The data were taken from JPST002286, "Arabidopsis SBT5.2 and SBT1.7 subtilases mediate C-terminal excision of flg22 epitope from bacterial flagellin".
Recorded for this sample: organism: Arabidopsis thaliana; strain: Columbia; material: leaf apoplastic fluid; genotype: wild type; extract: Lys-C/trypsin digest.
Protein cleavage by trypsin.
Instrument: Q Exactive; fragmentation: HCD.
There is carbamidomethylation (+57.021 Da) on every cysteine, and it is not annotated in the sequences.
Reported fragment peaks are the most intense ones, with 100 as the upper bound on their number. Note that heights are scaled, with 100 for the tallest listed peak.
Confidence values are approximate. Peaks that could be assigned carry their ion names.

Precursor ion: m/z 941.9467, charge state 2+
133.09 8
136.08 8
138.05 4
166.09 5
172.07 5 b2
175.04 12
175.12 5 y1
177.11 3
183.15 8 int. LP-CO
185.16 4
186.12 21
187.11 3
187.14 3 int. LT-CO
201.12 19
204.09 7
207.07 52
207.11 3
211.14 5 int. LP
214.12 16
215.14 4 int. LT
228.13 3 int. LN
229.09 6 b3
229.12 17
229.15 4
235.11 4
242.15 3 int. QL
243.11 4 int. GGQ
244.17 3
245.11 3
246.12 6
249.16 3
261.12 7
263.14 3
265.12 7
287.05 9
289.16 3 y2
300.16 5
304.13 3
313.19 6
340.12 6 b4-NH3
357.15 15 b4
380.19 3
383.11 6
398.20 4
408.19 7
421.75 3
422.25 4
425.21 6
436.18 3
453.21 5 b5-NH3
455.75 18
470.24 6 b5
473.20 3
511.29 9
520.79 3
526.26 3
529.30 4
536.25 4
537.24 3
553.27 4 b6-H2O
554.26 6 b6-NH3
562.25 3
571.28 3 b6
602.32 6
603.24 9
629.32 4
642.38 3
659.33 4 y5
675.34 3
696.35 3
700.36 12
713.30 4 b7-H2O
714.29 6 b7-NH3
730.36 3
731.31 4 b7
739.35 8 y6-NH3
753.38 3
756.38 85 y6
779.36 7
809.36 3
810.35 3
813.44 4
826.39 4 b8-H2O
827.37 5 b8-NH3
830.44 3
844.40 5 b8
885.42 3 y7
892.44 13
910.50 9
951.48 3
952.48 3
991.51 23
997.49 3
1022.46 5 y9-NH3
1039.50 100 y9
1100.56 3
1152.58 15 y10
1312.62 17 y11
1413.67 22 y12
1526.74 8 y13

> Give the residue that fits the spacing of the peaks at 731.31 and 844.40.
With a residue mass of 113.08, leucine or isoleucine (L/I) matches the gap of 113.09.

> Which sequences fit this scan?
NGGQLTCLPGEPPCLNR [near certain, 99%]

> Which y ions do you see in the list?
y1, y2, y5, y6, y7, y9, y10, y11, y12 and y13.